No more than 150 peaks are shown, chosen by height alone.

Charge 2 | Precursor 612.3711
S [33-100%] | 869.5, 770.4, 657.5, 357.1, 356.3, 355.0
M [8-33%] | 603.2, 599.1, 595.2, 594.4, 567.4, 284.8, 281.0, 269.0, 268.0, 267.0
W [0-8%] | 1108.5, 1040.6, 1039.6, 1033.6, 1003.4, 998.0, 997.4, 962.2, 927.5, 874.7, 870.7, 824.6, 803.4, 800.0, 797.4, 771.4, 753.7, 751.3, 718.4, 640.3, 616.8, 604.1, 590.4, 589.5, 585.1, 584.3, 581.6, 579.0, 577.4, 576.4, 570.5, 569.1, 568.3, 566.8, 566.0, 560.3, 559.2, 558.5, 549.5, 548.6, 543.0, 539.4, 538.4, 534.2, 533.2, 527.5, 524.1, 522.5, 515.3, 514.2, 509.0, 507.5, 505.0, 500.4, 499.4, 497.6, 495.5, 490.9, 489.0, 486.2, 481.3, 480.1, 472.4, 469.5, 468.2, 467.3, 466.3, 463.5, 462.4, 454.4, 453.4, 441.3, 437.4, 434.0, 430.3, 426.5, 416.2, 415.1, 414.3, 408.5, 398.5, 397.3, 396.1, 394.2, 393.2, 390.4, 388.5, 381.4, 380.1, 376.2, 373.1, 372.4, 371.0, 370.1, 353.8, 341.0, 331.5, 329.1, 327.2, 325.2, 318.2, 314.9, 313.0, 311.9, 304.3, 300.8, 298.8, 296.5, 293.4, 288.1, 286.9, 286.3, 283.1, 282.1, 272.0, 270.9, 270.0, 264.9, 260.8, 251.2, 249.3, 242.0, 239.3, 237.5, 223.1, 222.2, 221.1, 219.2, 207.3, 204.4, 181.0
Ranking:
1. ALGLVIPELNGK	very likely, 90%
Modifications: none | Chemical formula: C56H98N14O16 | Calculated monoisotopic mass: 1222.7285 Da | Error: -0.7 ppm | Explained intensity: 28% | Cleavages seen: 4 of 11 | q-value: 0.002 | Protein match: Glyceraldehyde-3-phosphate dehydrogenase (gapB, F9UM10) | Residues: 221-232 | Taxon: Lactiplantibacillus plantarum | Stretches of unproven order: A1-L2, G3-L4, P7-K12
Fragment ions:
657.5 y6
770.4 y7
869.5 y8
1039.6 y10
454.4 b5
567.4 b6
414.3 y4-NH3
327.2 a4
603.2 precursor-H2O^2
568.3 b6 13C
771.4 y7 13C
1040.6 y10 13C

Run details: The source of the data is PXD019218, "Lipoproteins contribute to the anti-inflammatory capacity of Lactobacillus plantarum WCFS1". This sample is of Lactiplantibacillus plantarum WCFS1 origin. Recorded for this sample: strain: WCFS1; material: culture supernatant proteins; medium: chemically defined medium; extract: TCA precipitation, SDS-PAGE gel slices; genotype: lgt deletion mutant; fraction: gel slice 2. Digestion was done with trypsin. Precursors were fragmented using CID; instrument: LTQ Orbitrap. Fragments were measured at unit resolution, so match them within 0.5 m/z.